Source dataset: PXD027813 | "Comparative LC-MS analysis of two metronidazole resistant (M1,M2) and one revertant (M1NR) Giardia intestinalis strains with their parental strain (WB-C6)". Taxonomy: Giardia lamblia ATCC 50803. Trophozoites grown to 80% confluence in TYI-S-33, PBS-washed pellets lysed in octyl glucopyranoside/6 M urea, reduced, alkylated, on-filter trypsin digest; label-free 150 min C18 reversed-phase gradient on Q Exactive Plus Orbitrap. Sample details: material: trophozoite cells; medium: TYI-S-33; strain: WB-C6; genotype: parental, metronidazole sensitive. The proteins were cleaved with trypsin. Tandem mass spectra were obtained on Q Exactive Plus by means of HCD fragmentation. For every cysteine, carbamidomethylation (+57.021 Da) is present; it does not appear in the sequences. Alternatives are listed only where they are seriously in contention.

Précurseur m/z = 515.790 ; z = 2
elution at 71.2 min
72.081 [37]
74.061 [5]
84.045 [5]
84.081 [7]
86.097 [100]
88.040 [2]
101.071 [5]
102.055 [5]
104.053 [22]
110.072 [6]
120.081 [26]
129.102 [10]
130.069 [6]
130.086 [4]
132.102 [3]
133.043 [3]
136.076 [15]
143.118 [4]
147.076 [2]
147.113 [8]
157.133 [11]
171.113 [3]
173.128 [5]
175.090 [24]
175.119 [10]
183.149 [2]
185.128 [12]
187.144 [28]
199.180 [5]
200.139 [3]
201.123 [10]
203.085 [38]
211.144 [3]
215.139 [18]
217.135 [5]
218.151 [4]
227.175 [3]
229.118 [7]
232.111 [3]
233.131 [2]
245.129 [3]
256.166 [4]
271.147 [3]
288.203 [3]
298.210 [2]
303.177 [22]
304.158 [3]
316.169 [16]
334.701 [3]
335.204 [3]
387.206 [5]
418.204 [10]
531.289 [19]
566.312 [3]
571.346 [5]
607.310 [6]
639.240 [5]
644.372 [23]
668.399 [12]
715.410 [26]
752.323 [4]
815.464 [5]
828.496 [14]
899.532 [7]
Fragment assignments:
86.10,L/I immonium
203.09,b2
715.41,y7
175.09,a2
644.37,y6
303.18,y3
104.05,M immonium
531.29,y5
316.17,b3
828.50,y8
185.13,internal-AL
157.13,internal-AL-CO
201.12,internal-LD-CO
418.20,y4
175.12,y1
899.53,y9
229.12,internal-LD
199.18,internal-LL-CO
387.21,b4
256.17,internal-ALA
227.18,internal-LL
298.21,internal-LAL
88.04,D immonium
Suggested sequence: MALALLDGAR (firm, 99%)
Modifications: none; Molecular formula: C44H79N13O13S; Calculated mass: 1029.5641 Da; Explained intensity: 58%; Bond coverage: 8 of 9; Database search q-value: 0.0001; From protein: A-type flavoprotein (GL50803_0010358, E2RTY8); Taxon: Giardia intestinalis; Neutral mass: 1029.565 Da; Stretches of unproven order: G8-A9